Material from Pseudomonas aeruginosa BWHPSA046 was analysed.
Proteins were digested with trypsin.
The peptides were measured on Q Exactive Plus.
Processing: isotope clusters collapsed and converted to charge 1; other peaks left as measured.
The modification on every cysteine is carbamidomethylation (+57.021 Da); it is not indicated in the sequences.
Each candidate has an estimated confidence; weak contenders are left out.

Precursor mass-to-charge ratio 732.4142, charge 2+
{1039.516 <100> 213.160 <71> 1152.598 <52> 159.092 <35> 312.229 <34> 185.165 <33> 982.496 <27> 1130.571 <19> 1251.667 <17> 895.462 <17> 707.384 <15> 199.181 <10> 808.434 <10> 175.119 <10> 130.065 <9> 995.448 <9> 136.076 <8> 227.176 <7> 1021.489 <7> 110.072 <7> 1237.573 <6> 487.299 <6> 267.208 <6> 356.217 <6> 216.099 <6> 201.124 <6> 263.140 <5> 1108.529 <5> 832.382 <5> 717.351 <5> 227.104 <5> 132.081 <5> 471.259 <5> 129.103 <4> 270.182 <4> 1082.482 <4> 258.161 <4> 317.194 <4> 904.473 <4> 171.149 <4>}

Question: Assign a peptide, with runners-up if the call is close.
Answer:
- VLVIGSSTGYGLAAR - secure

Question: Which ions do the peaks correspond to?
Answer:
  136.076 Y immonium
  175.119 y1
  185.165 a2
  213.160 b2
  270.182 int VIG
  312.229 b3
  317.194 y3
  487.299 y5
  707.384 y7
  808.434 y8
  895.462 y9
  982.496 y10
  1039.516 y11
  1152.598 y12
  1251.667 y13

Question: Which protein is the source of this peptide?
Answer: Enoyl-[acyl-carrier-protein] reductase [NADH] (fabV, Q9HZP8), residues 44 to 58.

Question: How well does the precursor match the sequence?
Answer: Against the calculated m/z of 732.4145, the error is -0.4 ppm.